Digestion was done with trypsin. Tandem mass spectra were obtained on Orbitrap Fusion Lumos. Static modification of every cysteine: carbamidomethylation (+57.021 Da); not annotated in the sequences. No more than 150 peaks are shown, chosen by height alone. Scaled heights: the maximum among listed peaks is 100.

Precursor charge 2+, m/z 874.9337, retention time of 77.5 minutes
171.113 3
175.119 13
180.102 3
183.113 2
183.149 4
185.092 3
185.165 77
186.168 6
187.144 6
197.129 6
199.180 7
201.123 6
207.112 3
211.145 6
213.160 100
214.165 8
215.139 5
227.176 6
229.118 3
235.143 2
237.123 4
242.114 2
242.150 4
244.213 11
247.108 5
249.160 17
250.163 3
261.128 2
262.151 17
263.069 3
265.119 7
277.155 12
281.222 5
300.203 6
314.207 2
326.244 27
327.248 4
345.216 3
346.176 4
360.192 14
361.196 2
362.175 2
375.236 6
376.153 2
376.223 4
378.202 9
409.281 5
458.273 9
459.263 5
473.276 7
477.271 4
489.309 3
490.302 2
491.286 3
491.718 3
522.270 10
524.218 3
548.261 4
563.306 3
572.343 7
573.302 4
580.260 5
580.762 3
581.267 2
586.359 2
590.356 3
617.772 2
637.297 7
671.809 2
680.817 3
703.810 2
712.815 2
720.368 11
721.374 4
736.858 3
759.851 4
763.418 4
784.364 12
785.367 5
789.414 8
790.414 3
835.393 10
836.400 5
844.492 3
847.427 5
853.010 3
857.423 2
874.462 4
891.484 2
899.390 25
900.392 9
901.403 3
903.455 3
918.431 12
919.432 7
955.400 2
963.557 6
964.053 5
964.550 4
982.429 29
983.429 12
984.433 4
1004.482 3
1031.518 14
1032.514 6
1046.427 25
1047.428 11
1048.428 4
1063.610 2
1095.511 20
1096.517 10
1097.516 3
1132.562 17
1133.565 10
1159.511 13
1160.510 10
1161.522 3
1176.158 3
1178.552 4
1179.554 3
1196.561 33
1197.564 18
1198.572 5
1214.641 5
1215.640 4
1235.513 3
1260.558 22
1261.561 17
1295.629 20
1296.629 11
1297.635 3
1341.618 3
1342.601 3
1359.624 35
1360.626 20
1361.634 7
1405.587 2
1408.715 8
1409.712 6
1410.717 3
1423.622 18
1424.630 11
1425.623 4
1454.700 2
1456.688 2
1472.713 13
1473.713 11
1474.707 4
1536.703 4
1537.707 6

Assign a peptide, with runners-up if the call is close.
VIIYTLM[+15.9949]DFDM[+15.9949]ISR (prob. 0.99)

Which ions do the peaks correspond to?
175.119  y1
183.113  internal-IS-H2O
185.165  a2
186.168  a2 M+1
187.144  internal-TL-CO
197.129  internal-TL-H2O
199.180  internal-II-CO
201.123  internal-IS
213.160  b2
214.165  b2 M+1
215.139  internal-TL
227.176  internal-II
237.123  internal-YT-CO
247.108  internal-YT-H2O
249.160  internal-IY-CO
250.163  internal-IY-CO M+1
261.128  internal-LM[+15.9949]
262.151  y2
263.069  internal-M[+15.9949]D
265.119  internal-YT
277.155  internal-IY
326.244  b3
327.248  b3 M+1
360.192  internal-IYT-H2O
361.196  internal-IYT-H2O M+1
362.175  internal-TLM[+15.9949]
375.236  y3
376.153  internal-LM[+15.9949]D
378.202  internal-IYT
458.273  y4-CH4SO
489.309  b4
491.286  internal-IIYT
522.270  y4
548.261  y9-CH4SO++
572.343  b5-H2O
573.302  y5-CH4SO
580.260  y9++
580.762  y9++ M+1
581.267  y9++ M+2
590.356  b5
637.297  y5
720.368  y6-CH4SO
721.374  y6-CH4SO M+1
759.851  y12-H2O++
784.364  y6
785.367  y6 M+1
835.393  y7-CH4SO
836.400  y7-CH4SO M+1
899.390  y7
900.392  y7 M+1
901.403  y7 M+2
982.429  y8-CH4SO
983.429  y8-CH4SO M+1
984.433  y8-CH4SO M+2
1046.427  y8
1047.428  y8 M+1
1048.428  y8 M+2
1095.511  y9-CH4SO
1096.517  y9-CH4SO M+1
1097.516  y9-CH4SO M+2
1159.511  y9
1160.510  y9 M+1
1161.522  y9 M+2
1196.561  y10-CH4SO
1197.564  y10-CH4SO M+1
1198.572  y10-CH4SO M+2
1260.558  y10
1261.561  y10 M+1
1359.624  y11-CH4SO
1360.626  y11-CH4SO M+1
1361.634  y11-CH4SO M+2
1423.622  y11
1424.630  y11 M+1
1425.623  y11 M+2
1472.713  y12-CH4SO
1473.713  y12-CH4SO M+1
1474.707  y12-CH4SO M+2
1536.703  y12
1537.707  y12 M+1

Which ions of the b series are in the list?
b2, b3, b4 and b5.